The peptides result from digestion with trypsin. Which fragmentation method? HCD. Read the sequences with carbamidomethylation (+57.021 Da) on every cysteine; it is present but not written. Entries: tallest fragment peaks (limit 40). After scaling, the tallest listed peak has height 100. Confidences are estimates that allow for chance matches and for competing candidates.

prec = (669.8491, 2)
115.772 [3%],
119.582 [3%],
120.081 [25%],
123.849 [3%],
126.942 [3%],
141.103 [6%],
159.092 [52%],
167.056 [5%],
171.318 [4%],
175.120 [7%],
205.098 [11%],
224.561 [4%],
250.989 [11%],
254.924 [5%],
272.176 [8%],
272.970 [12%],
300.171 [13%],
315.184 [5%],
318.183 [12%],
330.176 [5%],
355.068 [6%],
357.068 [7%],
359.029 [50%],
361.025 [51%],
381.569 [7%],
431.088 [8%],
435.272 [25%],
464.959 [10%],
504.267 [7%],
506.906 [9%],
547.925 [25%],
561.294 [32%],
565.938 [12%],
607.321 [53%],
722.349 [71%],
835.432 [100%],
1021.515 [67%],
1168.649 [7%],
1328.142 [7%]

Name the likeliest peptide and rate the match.
FGLWLDGDLFR 99%

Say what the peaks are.
120.08 -> imm. F, 159.09 -> imm. W, 175.12 -> y(1), 205.10 -> b(2), 300.17 -> b(3)-H2O, 318.18 -> b(3), 435.27 -> y(3), 504.27 -> b(4), 607.32 -> y(5), 722.35 -> y(6), 835.43 -> y(7), 1021.52 -> y(8)

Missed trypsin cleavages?
Zero missed sites.

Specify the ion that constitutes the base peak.
The ion y(7) accounts for m/z 835.432: the last 7 residues (LDGDLFR), charge 1+.